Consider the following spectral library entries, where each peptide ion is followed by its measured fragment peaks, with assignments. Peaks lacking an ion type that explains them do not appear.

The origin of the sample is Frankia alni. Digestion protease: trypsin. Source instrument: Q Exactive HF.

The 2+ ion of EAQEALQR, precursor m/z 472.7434
(84.045;24) Imm-E-H2O
(86.097;30) Imm-L/I
(101.071;81) Imm-Q
(102.056;18) a1
(112.087;3) Imm-R-NH3
(158.092;3) y1-NH3
(173.092;38) a2
(175.119;57) y1
(183.076;55) b2-H2O
(200.103;28) internal-AQ
(201.087;15) b2
(230.113;3) internal-QE-CO
(240.099;2) internal-QE-H2O
(258.108;21) internal-QE
(286.150;17) y2-NH3
(303.177;63) y2
(311.135;71) b3-H2O
(329.146;16) b3
(363.698;52) y6-H2O^2
(372.704;4) y6^2
(399.234;3) y3-NH3
(416.261;70) y3
(440.178;21) b4-H2O
(470.271;7) y4-NH3
(487.298;100) y4
(511.214;8) b5-H2O
(598.331;12) y5-H2O
(616.341;95) y5
(727.371;19) y6-NH3
(744.400;36) y6
Confidence in the match: confident, 99%